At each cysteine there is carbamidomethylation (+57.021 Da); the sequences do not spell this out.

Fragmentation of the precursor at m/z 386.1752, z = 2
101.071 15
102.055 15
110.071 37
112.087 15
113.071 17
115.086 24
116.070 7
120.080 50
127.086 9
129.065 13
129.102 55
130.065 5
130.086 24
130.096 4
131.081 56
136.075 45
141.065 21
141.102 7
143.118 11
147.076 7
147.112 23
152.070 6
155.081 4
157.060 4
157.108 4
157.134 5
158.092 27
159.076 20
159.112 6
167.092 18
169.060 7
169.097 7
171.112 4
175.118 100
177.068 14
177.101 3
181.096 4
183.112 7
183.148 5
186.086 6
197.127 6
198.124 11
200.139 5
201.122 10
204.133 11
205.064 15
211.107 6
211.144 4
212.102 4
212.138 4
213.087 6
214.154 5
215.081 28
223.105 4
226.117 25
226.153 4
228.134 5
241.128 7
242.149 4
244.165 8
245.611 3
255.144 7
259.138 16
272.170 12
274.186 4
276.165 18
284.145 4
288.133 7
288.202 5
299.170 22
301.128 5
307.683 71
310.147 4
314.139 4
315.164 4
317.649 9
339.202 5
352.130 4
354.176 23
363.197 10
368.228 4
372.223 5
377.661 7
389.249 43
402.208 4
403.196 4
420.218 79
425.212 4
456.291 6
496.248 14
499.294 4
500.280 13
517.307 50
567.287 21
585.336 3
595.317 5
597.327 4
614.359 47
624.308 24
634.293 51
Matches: {"M[+15.9949]GFGSTR": "99%"}
PTMs: oxidation on M1 | Formula: C31H50N10O11S | Bond coverage: 6 of 6 | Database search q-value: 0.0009 | Order taken from the database: none
Matched peaks:
y1 175.118
y2 276.165
y3 363.197
y4 420.218
y5 567.287
y5^2 284.145
y6 624.308
b2 205.064
b3 352.130
y1-H2O 157.108
y1-NH3 158.092
y2-NH3 259.138
y4-H2O 402.208
y4-NH3 403.196
b2-CH4SO 141.065
b3-CH4SO 288.133
a2 177.068
precursor-CH4SO^2 354.176
precursor-NH3^2 377.661
R-NH3 immonium 112.087
F immonium 120.080

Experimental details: Enzyme: trypsin. The instrument in this experiment was Q Exactive HF; ions were fragmented by HCD.